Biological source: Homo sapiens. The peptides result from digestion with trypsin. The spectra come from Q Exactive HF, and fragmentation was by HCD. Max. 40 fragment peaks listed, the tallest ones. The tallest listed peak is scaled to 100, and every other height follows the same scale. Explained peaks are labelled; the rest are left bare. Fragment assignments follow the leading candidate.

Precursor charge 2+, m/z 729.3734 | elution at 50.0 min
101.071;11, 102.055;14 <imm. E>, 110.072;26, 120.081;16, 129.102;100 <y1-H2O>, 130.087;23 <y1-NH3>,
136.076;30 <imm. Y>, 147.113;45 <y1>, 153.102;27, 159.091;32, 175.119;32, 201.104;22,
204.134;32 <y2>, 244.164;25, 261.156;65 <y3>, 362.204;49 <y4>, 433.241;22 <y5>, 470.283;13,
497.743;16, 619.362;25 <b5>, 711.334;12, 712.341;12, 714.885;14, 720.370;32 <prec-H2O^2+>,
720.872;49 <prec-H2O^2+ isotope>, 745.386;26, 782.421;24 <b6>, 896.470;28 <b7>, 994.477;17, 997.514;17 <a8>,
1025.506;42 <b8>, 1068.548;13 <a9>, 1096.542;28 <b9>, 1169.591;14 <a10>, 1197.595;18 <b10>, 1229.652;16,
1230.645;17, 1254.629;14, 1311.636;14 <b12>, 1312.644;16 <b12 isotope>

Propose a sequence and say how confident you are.
  RISVYYNEATGGK [0.99]

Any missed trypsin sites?
1, namely after R1.